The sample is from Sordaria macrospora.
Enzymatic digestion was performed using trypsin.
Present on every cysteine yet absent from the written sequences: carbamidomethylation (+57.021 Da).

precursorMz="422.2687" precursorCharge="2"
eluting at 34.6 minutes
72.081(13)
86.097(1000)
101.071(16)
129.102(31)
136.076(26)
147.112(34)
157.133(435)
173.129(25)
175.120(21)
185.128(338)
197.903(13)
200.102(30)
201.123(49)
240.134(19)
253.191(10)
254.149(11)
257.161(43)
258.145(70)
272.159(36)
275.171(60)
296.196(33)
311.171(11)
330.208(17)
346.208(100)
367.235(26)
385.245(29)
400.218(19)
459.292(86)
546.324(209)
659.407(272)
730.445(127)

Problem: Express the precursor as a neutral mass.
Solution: 842.523 Da = 2 × (m/z − 1.00728).

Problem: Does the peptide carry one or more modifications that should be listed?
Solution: Negative.

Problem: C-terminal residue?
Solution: Lysine (K).

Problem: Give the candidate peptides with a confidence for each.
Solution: LALSLAQK
Confidence: 99%

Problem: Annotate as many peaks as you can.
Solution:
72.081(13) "?"
86.097(1000) "imm. L/I"
101.071(16) "imm. Q"
129.102(31) "y1-H2O"
136.076(26) "?"
147.112(34) "y1"
157.133(435) "a2"
173.129(25) "internal LS-CO"
175.120(21) "?"
185.128(338) "b2"
197.903(13) "?"
200.102(30) "internal AQ"
201.123(49) "internal LS"
240.134(19) "?"
253.191(10) "?"
254.149(11) "internal ALS-H2O"
257.161(43) "y2-H2O"
258.145(70) "y2-NH3"
272.159(36) "internal ALS"
275.171(60) "y2"
296.196(33) "?"
311.171(11) "?"
330.208(17) "y6 2+"
346.208(100) "y3"
367.235(26) "b4-H2O"
385.245(29) "b4"
400.218(19) "internal SLAQ"
459.292(86) "y4"
546.324(209) "y5"
659.407(272) "y6"
730.445(127) "y7"

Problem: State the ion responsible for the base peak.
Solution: That's imm. L/I at m/z 86.097, in other words the immonium ion of leucine or isoleucine.

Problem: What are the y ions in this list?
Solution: y1, y2, y3, y4, y5, y6 and y7.

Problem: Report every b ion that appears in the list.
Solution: b2 and b4.

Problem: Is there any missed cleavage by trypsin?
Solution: No.